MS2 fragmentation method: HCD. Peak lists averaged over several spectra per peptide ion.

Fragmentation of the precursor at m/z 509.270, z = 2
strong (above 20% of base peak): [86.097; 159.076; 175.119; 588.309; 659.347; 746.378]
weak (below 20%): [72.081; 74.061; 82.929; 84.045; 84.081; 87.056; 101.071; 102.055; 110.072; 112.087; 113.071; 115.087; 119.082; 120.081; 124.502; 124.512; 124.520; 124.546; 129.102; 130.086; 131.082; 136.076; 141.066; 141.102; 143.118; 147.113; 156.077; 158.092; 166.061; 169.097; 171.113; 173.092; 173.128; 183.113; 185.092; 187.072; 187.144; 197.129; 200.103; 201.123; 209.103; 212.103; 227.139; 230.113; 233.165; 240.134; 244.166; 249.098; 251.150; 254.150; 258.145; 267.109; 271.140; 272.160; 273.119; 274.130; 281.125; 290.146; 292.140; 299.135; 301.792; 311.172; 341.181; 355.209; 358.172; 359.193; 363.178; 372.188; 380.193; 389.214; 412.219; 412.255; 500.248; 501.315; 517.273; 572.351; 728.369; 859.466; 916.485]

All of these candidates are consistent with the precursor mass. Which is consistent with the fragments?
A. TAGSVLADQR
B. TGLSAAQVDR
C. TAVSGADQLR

(B)
b and y ions matched to peaks: 4 for A, 12 for B and 7 for C.

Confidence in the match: 0.99
Annotated peaks:
- imm. L/I, 86.097
- y7, 746.378
- b2, 159.076
- y1, 175.119
- y5, 588.309
- y6, 659.347
- a1, 74.061
- y4, 517.273
- a2, 131.082
- b3, 272.160
- int(LS), 201.123
- int(GL-CO), 143.118
- y3, 389.214
- imm. V, 72.081
- int(LS-CO), 173.128
- imm. Q-NH3, 84.045
- y2, 290.146
- b3-H2O, 254.150
- b4-H2O, 341.181
- imm. Q, 101.071
- int(GL), 171.113
- y8, 859.466
- int(GLS-H2O), 240.134
- b4, 359.193
- int(SAA), 230.113
- int(AQ), 200.103
- int(LS-H2O), 183.113
- y9, 916.485
- int(GLS), 258.145
- y1-NH3, 158.092
- a3, 244.166
- y2-NH3, 273.119
- int(SAAQ), 358.172
- imm. R-NH3, 112.087
- b5-H2O, 412.219
- int(AAQ), 271.140
- y3-NH3, 372.188
- b2-H2O, 141.066
- int(SAA-H2O), 212.103